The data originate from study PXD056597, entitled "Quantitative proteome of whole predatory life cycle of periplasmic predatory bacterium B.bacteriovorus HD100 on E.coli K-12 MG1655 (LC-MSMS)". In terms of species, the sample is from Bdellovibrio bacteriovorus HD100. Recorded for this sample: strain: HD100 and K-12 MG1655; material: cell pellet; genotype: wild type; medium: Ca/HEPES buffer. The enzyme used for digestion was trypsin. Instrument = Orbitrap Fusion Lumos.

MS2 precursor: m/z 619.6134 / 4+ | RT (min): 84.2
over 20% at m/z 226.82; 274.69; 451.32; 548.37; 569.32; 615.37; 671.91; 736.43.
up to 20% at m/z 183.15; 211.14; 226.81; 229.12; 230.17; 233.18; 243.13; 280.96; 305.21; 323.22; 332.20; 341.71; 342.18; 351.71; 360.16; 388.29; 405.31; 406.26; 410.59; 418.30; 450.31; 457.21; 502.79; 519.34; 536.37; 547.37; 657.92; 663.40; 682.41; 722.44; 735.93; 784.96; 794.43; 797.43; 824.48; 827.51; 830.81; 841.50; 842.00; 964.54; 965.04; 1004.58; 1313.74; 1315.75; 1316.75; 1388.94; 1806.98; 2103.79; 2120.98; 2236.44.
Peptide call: (tmtpro)-TYLDK(tmtpro)LEPLMDPK(tmtpro)
Estimated confidence: 99%
Calculated mass: 2474.4276 Da
Precursor error: -1.3 ppm
Share of listed intensity explained: 74%
Bond coverage: 12 of 12
Protein match: 2-hydroxymuconic semialdehyde dehydrogenase (Bd0581, Q6MQ98)
Residues: 292-304
Fragment ions:
  183.15 internal PL-CO
  211.14 internal PL
  229.12 internal LD
  243.13 internal LE
  274.69 y2(2+)
  305.21 whole tag
  332.20 y3(2+)
  342.18 internal PLM
  360.16 internal LMD
  406.26 b1
  451.32 y1
  457.21 internal PLMD
  502.79 y6(2+)
  548.37 y2
  569.32 b2
  615.37 b5(2+)
  663.40 y3
  671.91 b6(2+)
  682.41 b3
  736.43 b7(2+)
  784.96 b8(2+)
  794.43 y4
  797.43 b4
  841.50 b9(2+)
  842.00 b9(2+) isotope
  964.54 b11(2+)
  1004.58 y6